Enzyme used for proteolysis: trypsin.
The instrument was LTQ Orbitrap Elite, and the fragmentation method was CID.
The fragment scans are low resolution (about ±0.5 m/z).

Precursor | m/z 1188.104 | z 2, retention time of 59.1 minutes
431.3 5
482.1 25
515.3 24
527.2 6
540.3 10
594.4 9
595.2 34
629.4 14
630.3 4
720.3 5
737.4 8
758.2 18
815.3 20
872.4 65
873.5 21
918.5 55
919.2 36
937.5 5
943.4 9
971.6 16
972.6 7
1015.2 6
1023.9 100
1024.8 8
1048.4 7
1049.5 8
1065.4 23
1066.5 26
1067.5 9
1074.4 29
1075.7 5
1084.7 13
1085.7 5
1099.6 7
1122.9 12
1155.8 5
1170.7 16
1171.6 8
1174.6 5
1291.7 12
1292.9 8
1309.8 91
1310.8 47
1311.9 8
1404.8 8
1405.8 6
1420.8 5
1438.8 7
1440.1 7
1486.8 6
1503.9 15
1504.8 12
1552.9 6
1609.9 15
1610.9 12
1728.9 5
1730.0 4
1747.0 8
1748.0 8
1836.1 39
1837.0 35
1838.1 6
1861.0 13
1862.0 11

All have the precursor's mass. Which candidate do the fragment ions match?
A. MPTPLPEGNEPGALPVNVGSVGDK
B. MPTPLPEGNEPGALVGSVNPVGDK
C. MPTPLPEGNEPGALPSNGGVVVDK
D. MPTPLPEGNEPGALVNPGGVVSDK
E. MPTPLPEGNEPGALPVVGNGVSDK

B, sequence MPTPLPEGNEPGALVGSVNPVGDK. Number of matched b and y ions: 18 for A, 25 for B, 18 for C, 21 for D and 18 for E.

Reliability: 0.99
Ion assignments: y5 515.3; y6 +N 629.4; y8 +SV 815.3; y9 +G 872.4; y10 +V 971.6; y11 +L 1084.7; y12 +A 1155.8; y14 +PG 1309.8; y15 +E 1438.8; y16 +N 1552.9; y17 +G 1609.9; y19 +PE 1836.1; y19 2+ 918.5; y21 2+ +PL 1023.9; y22 2+ +T 1074.4; y23 2+ +P 1122.9; b5 540.3; b9 937.5; b10 +E 1066.5; b13 +PGA 1291.7; b14 +L 1404.8; b15 +V 1503.9; b18 +GSV 1747.0; b19 +N 1861.0; y15-H2O 1420.8; b10-H2O 1048.4; b10-NH3 1049.5; b15-NH3 1486.8; b18-H2O 1728.9; y6 isotope 630.3; y9 isotope 873.5; y10 isotope 972.6; b10 isotope 1067.5; y11 isotope 1085.7; b13 isotope 1292.9; y14 isotope 1310.8; b14 isotope 1405.8; b15 isotope 1504.8; y17 isotope 1610.9; b18 isotope 1748.0; y19 isotope 1837.0; b19 isotope 1862.0